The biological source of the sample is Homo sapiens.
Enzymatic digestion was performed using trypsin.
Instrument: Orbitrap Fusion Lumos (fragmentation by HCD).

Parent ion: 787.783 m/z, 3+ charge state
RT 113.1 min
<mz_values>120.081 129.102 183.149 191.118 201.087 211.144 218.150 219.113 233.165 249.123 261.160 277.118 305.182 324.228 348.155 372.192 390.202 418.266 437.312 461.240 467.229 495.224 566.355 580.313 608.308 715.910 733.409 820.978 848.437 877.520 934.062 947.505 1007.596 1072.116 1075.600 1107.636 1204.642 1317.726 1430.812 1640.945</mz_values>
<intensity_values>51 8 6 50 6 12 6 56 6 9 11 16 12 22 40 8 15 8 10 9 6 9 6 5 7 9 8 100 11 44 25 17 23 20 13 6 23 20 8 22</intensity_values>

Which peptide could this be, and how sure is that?
FAEFLLPLLIEKVDSEVLSAK (prob. 0.99)

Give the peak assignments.
Imm-F 120.081, y1-H2O 129.102, internal LP-CO 183.149, a2 191.118, internal AE 201.087, internal LP 211.144, y2 218.150, b2 219.113, internal FL-CO 233.165, internal EF-CO 249.123, internal FL 261.160, internal EF 277.118, y3 305.182, internal LLP 324.228, b3 348.155, internal EFL-H2O 372.192, internal EFL 390.202, y4 418.266, internal LLPL 437.312, internal AEFL 461.240, a4 467.229, b4 495.224, internal PLLIE 566.355, a5 580.313, b5 608.308, y13++ 715.910, y7 733.409, y15++ 820.978, y8 848.437, y16++ 877.520, y17++ 934.062, y9 947.505, y18++ 1007.596, y19++ 1072.116, y10 1075.600, y20++ 1107.636, y11 1204.642, y12 1317.726, y13 1430.812, y15 1640.945

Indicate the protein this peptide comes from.
MMS19 nucleotide excision repair protein homolog (MMS19, Q96T76), residues 255 to 275.

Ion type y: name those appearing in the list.
y2, y3, y4, y7, y8, y9, y10, y11, y12, y13, y15, y16, y17, y18, y19 and y20.

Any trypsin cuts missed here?
1 missed, following K12.

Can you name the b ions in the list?
b2, b3, b4 and b5.